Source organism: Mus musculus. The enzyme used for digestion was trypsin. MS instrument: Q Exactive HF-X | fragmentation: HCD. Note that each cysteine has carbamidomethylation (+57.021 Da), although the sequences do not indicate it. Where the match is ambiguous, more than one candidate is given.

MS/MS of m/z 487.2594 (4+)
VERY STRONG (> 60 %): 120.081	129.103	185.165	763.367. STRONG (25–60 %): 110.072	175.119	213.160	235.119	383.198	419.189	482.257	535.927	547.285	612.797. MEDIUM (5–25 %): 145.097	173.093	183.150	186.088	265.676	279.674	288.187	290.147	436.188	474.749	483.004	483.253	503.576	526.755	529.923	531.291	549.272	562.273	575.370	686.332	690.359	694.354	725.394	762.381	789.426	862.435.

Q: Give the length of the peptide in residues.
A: It has 17 residues.

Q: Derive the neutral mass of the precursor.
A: Subtract 1.00728 from the m/z and multiply the result by 4: 1945.008 Da.

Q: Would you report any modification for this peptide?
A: No, there is none to report.

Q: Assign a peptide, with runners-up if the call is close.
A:
  KVIPHFTATADAFKEDR, probability 99%

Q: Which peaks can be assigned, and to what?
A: immonium H 110.07, immonium F 120.08, int TA-CO 145.10, int TA 173.09, y1 175.12, int VI-CO 185.17, int VI 213.16, int PH 235.12, b5-NH3++ 279.67, b5++ 288.19, y2 290.15, y6++ 383.20, y3 419.19, parent-NH3++++ 483.00, parent-NH3++++ 13C 483.25, y13+++ 503.58, y9++ 526.76, y14+++ 535.93, y4 547.29, y10++ 562.27, b5 575.37, y11++ 612.80, y12++ 686.33, y5 694.35

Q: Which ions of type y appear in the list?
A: y1, y2, y3, y4, y5, y6, y9, y10, y11, y12, y13 and y14.

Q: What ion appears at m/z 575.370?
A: For m/z 575.370, the assignment is b5: the first 5 residues (KVIPH), charge 1+.

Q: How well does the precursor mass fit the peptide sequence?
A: The calculated m/z comes out at 487.2587, for an error of +1.4 ppm.